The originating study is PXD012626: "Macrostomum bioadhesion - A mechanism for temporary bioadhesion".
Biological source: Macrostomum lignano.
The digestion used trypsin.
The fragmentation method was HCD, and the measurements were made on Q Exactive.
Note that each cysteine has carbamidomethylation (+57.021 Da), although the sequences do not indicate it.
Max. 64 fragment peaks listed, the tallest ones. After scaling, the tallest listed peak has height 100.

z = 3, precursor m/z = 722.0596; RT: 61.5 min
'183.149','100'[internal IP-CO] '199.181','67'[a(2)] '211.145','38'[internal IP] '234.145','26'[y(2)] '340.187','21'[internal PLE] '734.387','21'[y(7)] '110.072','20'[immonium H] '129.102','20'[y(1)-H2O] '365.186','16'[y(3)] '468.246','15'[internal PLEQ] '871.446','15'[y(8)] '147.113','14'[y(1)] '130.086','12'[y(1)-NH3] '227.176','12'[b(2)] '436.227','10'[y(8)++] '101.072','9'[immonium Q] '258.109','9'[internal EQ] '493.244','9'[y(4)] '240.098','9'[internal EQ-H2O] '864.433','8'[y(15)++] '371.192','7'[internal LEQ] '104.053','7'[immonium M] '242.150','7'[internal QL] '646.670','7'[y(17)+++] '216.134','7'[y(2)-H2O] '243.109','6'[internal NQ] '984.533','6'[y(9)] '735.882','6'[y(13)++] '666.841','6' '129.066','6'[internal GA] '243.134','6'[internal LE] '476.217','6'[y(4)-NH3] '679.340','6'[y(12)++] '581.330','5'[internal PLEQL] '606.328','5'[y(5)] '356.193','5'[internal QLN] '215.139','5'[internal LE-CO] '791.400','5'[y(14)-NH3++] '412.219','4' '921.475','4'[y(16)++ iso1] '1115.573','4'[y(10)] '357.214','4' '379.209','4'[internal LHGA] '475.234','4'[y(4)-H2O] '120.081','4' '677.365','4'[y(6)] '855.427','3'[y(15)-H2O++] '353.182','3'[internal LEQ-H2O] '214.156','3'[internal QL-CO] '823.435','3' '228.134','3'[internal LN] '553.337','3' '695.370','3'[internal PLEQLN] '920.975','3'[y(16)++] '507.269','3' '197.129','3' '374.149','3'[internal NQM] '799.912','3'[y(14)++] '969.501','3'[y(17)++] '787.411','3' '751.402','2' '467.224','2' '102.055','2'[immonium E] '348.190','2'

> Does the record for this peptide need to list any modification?
No, there is none to report.

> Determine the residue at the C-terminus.
K, that is, lysine.

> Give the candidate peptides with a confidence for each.
1. LIPLEQLNQMLHGAIQMSK 0.99